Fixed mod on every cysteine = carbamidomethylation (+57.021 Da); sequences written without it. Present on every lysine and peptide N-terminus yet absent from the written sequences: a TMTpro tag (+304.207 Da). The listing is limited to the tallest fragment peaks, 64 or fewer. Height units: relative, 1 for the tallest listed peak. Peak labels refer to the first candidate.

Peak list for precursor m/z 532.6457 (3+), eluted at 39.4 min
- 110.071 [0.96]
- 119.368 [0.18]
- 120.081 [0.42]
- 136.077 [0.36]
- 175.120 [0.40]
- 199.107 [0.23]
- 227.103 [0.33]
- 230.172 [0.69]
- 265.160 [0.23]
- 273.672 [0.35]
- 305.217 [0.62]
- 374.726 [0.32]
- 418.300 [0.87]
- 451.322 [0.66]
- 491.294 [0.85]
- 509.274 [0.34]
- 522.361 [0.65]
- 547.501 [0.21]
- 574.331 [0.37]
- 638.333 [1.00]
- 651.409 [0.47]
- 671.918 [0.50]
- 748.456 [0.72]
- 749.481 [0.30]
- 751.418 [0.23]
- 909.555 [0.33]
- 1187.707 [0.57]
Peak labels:
m/z 451.322: y1
m/z 522.361: y2
m/z 651.409: y3
m/z 748.456: y4
m/z 491.294: b1
m/z 638.333: b2
m/z 751.418: b3
m/z 574.331: b2-CH4SO
m/z 305.217: whole tag
Possible peptides: {"WM(+15.99)IPPEAK": "99%"}
Monoisotopic mass: 1594.9038 Da
Error: +7.2 ppm
Backbone bonds with an ion: 7 of 7
From protein: Isocitrate dehydrogenase [NAD] subunit alpha, mitochondrial (Idh3a, Q9D6R2)
Organism: Mus musculus
Neutral mass: 1594.915 Da
Stretches of unproven order: none

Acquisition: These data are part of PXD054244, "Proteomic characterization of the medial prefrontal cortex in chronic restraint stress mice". The sample material stems from Mus musculus. Protein digestion was performed with trypsin. Mass spectrometer used: Orbitrap Fusion Lumos.